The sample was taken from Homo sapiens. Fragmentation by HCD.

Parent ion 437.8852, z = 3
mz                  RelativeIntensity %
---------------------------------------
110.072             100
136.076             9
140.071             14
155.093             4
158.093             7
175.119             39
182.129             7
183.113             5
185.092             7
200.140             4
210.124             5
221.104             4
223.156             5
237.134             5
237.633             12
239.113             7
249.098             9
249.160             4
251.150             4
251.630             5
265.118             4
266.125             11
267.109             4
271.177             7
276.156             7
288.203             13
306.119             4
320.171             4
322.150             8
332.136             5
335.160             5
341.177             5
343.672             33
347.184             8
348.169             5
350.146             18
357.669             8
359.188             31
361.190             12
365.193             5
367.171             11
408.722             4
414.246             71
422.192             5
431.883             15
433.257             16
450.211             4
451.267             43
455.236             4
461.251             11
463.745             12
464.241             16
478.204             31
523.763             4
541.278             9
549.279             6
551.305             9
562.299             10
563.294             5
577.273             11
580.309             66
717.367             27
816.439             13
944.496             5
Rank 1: ETHQVHEYLR [99%]
Modified residues: none
Formula: C57H86N18O18
Monoisotopic mass: 1310.6367 Da
Intensity explained: 68%
Peaks accounted for:
immonium H	110.07
immonium Y	136.08
y1-NH3	158.09
y1	175.12
TH-H2O internal	221.10
VH internal	237.13
TH internal	239.11
HE-H2O internal	249.10
HQ internal	266.13
HE internal	267.11
y2-NH3	271.18
y2	288.20
b3-H2O	350.15
b6-H2O(2+)	357.67
y5(2+)	359.19
y8(3+)	361.19
HQV internal	365.19
THQ internal	367.17
y6(2+)	408.72
b7-H2O(2+)	422.19
precursor-H2O(3+)	431.88
y3-H2O	433.26
y3	451.27
y7-H2O(2+)	463.75
y7-NH3(2+)	464.24
b4-H2O	478.20
y8(2+)	541.28
y4-H2O	562.30
b5-H2O	577.27
y4	580.31
y5	717.37
y6	816.44
y7	944.50